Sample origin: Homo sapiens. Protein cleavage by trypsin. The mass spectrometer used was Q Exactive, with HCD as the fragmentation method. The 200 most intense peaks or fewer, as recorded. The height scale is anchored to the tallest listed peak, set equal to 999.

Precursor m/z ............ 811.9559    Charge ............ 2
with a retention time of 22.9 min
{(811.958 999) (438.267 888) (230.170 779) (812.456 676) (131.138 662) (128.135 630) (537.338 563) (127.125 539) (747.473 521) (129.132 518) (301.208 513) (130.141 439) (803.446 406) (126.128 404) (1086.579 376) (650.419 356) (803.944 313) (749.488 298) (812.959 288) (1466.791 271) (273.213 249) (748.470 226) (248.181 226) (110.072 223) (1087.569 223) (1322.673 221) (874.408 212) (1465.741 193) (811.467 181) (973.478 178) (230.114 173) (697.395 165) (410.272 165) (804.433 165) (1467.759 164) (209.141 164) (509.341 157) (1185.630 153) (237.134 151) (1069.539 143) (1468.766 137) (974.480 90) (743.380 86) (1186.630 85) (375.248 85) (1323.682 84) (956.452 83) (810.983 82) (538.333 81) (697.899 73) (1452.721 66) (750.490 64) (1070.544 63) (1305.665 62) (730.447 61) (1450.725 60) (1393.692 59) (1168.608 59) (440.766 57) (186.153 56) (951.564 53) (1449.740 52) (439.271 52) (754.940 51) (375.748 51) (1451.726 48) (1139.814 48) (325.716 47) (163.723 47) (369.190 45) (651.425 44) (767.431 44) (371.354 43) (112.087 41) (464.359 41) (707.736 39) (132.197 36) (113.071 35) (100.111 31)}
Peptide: (tmt)-AHVIVMAATNRPN (firm)
Calculated monoisotopic mass: 1621.8925 Da
Precursor mass error: +2.9 ppm
Share of listed intensity explained: 77%
Bond coverage: 8 of 12
Source protein: Transitional endoplasmic reticulum ATPase (VCP, P55072)
Termini: one end was not made by the enzyme
Order not shown by the fragments: A8-R11, P12-N13
Peaks accounted for: 110.07 immonium H; 112.09 immonium R-NH3; 126.13 tag reporter; 127.13 tag reporter; 128.14 tag reporter; 129.13 tag reporter; 130.14 tag reporter; 131.14 tag reporter; 209.14 int(HV-CO); 230.11 y2; 230.17 whole tag; 237.13 int(HV); 273.21 a1; 301.21 b1; 369.19 y3-NH3; 410.27 a2; 438.27 b2; 439.27 b2+i; 440.77 b6²⁺; 509.34 a3; 537.34 b3; 650.42 b4; 651.43 b4+i; 697.40 b11²⁺; 697.90 b11²⁺+i; 743.38 y7; 749.49 b5; 750.49 b5+i; 803.45 prec-NH3²⁺; 803.94 prec-NH3²⁺+i; 811.96 prec²⁺; 812.46 prec²⁺+i; 812.96 prec²⁺+2i; 874.41 y8; 951.56 b7; 956.45 y9-NH3; 973.48 y9; 974.48 y9+i; 1069.54 y10-NH3; 1070.54 y10-NH3+i; 1086.58 y10; 1168.61 y11-NH3; 1185.63 y11; 1186.63 y11+i; 1305.67 y12-NH3